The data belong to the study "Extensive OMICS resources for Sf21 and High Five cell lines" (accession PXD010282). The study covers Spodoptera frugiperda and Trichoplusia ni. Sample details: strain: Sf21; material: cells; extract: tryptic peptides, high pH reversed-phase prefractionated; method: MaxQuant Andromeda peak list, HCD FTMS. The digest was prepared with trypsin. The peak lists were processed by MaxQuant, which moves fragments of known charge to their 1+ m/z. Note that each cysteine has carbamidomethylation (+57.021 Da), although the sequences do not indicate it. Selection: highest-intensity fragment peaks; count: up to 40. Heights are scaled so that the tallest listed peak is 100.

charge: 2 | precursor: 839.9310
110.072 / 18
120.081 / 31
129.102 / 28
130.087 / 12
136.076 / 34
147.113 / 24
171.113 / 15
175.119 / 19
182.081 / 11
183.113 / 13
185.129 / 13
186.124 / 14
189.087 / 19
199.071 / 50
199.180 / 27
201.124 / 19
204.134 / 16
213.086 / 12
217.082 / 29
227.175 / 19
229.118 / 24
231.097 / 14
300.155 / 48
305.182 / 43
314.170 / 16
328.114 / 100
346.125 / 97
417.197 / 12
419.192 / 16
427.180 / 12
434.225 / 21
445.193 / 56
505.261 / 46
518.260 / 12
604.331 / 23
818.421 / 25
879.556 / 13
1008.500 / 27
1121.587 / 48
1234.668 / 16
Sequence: DTEVILW[+3.9949]DVVAETGK
Confidence: 90%
PTMs: oxidation to kynurenine on W7
Chemical formula: C74H119N17O27
Share of listed intensity explained: 86%
Bonds covered: 12 of 14
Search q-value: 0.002
Observed mass: 1677.847 Da
Peak identities: 129.10 (y1-H2O), 130.09 (y1-NH3), 147.11 (y1), 171.11 (internal VA), 186.12 (y2-H2O), 189.09 (a2), 199.07 (b2-H2O), 199.18 (internal IL-CO), 201.12 (internal EV-CO), 204.13 (y2), 213.09 (internal TE-H2O), 217.08 (b2), 227.18 (internal IL), 229.12 (internal EV), 231.10 (internal TE), 300.16 (internal VAE), 305.18 (y3), 314.17 (internal DVV), 328.11 (b3-H2O), 346.13 (b3), 417.20 (y4-NH3), 419.19 (internal LW[+3.9949]D), 427.18 (b4-H2O), 434.23 (y4), 445.19 (b4), 505.26 (y5), 518.26 (internal LW[+3.9949]DV), 604.33 (y6), 818.42 (y8), 1008.50 (y9), 1121.59 (y10), 1234.67 (y11)